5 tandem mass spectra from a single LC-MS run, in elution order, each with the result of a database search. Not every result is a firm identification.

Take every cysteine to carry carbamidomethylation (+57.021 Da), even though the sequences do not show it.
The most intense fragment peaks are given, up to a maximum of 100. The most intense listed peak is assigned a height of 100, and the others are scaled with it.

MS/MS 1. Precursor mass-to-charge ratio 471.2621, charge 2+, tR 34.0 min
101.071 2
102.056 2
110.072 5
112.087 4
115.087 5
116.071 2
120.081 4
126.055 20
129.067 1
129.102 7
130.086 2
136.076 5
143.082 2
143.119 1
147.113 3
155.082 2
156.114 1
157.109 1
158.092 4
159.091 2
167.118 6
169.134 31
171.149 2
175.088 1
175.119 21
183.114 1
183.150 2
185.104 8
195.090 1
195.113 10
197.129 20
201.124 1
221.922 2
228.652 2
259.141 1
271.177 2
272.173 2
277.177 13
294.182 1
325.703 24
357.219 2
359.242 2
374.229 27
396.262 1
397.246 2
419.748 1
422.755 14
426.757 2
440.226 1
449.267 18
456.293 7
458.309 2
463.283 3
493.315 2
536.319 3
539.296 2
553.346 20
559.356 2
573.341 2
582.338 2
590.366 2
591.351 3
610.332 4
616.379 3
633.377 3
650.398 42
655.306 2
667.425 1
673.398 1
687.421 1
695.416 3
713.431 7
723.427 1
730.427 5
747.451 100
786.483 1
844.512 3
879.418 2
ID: PPPPPPN[+0.9840]PK
Confidence: about even
Alternative assignments: PPPPPPNPK picked at isotope +1 [less likely]
Identified fragments (best match): y1-18 129.10; y1-17 130.09; y1 147.11; a2 167.12; b2 195.11

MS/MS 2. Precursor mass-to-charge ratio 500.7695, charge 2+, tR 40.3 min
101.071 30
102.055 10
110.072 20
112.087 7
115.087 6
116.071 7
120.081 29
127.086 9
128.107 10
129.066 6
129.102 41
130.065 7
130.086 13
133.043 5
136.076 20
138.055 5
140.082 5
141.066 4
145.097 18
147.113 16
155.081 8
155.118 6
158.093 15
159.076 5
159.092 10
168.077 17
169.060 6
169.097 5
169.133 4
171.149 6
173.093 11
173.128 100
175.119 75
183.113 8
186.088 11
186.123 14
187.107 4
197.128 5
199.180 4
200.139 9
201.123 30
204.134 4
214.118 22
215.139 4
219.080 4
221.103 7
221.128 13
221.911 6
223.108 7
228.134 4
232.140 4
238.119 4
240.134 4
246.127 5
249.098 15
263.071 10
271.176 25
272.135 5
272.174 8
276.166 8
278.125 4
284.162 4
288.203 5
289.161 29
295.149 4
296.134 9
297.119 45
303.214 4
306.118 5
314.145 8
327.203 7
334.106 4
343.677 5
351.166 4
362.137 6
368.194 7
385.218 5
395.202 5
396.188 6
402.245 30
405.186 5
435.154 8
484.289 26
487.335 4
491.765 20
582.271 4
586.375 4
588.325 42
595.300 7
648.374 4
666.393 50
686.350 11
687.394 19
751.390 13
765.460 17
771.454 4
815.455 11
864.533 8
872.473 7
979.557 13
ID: QGQVWIGGR
Confidence: almost certain
Identified fragments: a1 101.07; immonium R-17 112.09; a2 158.09; immonium W 159.09; b2-18 168.08; b2-17 169.06; y1 175.12; b2 186.09; internal-IGG 228.13; y2 232.14; y3-17 272.14; y3 289.16; b3-18 296.13; b3-17 297.12; b3 314.15; y4-17 385.22; b4-18 395.20; b4-17 396.19; y4 402.25; prec-18^2+ 491.77; b5-17 582.27; y5 588.33; y6 687.39; b7-18 751.39; y7 815.46; y8 872.47

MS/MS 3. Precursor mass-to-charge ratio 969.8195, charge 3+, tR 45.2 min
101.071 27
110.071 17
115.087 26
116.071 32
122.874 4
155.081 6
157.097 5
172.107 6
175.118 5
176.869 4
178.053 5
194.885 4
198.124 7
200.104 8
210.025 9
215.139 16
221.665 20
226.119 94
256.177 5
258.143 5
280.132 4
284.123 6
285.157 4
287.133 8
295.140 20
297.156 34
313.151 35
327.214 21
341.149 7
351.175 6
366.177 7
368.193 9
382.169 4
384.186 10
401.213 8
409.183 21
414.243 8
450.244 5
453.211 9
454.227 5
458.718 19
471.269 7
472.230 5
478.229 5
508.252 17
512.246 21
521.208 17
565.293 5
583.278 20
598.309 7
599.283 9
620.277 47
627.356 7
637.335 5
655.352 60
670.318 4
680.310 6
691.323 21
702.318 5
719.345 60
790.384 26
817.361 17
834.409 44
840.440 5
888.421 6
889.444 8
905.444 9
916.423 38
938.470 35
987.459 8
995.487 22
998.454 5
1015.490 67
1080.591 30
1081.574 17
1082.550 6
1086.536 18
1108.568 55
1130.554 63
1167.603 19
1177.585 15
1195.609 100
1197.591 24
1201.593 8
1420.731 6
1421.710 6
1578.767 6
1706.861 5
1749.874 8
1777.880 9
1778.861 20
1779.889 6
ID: RVASGPSPGEGISPQSAQAPQAPGDNHVVP
Confidence: almost certain
Identified fragments: immonium Q 101.07; immonium H 110.07; y1 116.07; internal-GP 155.08; internal-AQ-28 172.11; internal-PQ-28 198.12; internal-AQ 200.10; y2 215.14; internal-PQ 226.12; b2 256.18; internal-VAS 258.14; internal-PGE 284.12; internal-QSA 287.13; internal-SPQ-18 295.14; internal-QAP 297.16; internal-SPQ 313.15; b3 327.21; internal-NHV 351.18; b8-17^2+ 368.19; internal-PQSA 384.19; b4 414.24; internal-NHVV 450.24; internal-PGEGI 454.23; b5 471.27; y10-18^2+ 508.25; internal-PQSAQ 512.25; internal-PGDNH 521.21; b13^2+ 598.31; internal-PGDNHV 620.28; a7 627.36; b7-18 637.34; b7 655.35; y7-18 719.35; y8 834.41; y9-17 888.42; b19^2+ 889.44; y9 905.44; b10 938.47; b11 995.49; y10-18 1015.49; b12 1108.57; y11 1130.55; a13 1167.60; b13-18 1177.59; b13 1195.61; y12 1201.59; b15 1420.73; b17 1578.77; b18 1706.86; b19 1777.88

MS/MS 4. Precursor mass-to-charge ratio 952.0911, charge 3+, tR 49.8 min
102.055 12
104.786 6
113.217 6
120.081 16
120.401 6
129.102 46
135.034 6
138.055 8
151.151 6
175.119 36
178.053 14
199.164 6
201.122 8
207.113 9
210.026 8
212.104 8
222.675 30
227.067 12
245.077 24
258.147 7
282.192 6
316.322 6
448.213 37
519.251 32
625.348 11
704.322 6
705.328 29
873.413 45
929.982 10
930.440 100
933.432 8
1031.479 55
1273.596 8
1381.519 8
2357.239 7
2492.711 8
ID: EDEDNKKDDGISFSNQTGPAWAGSER picked at isotope +1
Confidence: highly likely
Identified fragments: a1 102.06; immonium F 120.08; y1 175.12; internal-IS 201.12; b2-18 227.07; b2 245.08; y4 448.21; y5 519.25; y6 705.33; y8 873.41; y9 930.44; y10 1031.48; y12 1273.60

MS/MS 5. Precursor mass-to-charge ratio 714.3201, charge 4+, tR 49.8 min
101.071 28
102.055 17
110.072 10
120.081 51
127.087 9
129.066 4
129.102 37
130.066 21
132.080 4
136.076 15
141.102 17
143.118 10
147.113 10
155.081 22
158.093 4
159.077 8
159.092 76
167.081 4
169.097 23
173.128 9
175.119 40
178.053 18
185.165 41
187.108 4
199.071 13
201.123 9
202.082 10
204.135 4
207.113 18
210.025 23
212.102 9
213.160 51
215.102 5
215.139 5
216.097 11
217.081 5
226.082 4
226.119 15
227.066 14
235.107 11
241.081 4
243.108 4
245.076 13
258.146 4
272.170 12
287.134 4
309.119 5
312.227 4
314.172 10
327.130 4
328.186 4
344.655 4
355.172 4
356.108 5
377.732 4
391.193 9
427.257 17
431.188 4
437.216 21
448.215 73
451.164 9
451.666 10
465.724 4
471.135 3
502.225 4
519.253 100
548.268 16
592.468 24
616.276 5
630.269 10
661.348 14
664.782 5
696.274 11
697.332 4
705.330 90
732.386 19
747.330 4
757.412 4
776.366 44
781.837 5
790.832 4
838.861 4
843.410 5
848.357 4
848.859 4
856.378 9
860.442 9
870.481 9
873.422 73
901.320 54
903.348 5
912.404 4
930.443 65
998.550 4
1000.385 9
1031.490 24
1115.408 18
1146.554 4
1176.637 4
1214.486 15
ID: EDEDNKKDDGISFSNQTGPAWAGSER picked at isotope +1
Confidence: highly likely
Identified fragments: immonium Q 101.07; a1 102.06; immonium F 120.08; internal-GP-28 127.09; internal-AG 129.07; internal-PA-28 141.10; internal-GP 155.08; y1-17 158.09; internal-TG 159.08; immonium W 159.09; internal-PA 169.10; internal-IS-28 173.13; y1 175.12; internal-IS 201.12; internal-SN 202.08; internal-SF-28 207.11; y4-17^2+ 216.10; a2 217.08; internal-GPA 226.12; b2-18 227.07; internal-SF 235.11; internal-NQ 243.11; b2 245.08; internal-GIS 258.15; b7^3+ 287.13; y6-17^2+ 344.66; b3-18 356.11; y3 391.19; y4-17 431.19; y8^2+ 437.22; y4 448.22; y9^2+ 465.72; b4-18 471.14; y5-17 502.23; y5 519.25; b11^2+ 630.27; b12-18^2+ 664.78; y6 705.33; b13^2+ 747.33; y7 776.37; b14-18^2+ 781.84; b14^2+ 790.83; b15-18^2+ 838.86; y8 873.42; y9 930.44; y10 1031.49

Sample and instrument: Sample: Homo sapiens. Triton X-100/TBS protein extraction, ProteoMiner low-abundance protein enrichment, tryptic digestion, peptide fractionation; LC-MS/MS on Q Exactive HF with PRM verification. Experimental condition: material: colon tissue; method: LC-MS/MS, Q Exactive HF. The experiment used HCD for fragmentation.